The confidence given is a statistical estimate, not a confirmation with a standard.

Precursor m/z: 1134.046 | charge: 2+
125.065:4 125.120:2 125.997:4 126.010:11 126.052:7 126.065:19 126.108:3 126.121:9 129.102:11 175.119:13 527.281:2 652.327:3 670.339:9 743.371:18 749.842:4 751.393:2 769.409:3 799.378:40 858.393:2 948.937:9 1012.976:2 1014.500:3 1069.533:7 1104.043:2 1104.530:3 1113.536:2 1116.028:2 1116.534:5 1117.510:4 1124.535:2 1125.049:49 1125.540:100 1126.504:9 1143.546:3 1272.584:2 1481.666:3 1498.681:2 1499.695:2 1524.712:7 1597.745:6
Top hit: EIKPSDVPEEERDYYLER
Confidence: 99%
Mods: none | Formula: C99H151N25O36 | Monoisotopic mass: 2266.0754 Da | From protein: succinate dehydrogenase (Amuc_0985, B2UQS9) | Location: 317-334 | Observed mass: 2266.077 Da | Stretches of unproven order: P4-D6, P8-E9, Y14-E17
Interpreted peaks:
mz,ion
175.12,y1+
652.33,b6-H2O+
670.34,b6+
743.37,y5+
749.84,y11++
751.39,b7-H2O+
769.41,b7+
799.38,y12++
858.39,y6+
948.94,y15++
1012.98,y16++
1014.50,y7+
1069.53,y17++
1124.54,b10+
1125.05,p-H2O++
1125.54,p-NH3++
1126.50,y8-NH3+
1143.55,y8+
1272.58,y9+
1481.67,y11-NH3+
1498.68,y11+
1499.70,y11+ iso1
1524.71,b13+
1597.75,y12+

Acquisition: Sample origin: Akkermansia muciniphila ATCC BAA-835. Experimental condition: strain: MucT (ATCC BAA-835); material: cells; medium: basal medium; treatment: vehicle control; time: 21 h. Proteins were cut into peptides with trypsin. Run on Orbitrap Exploris 480, fragmented with HCD.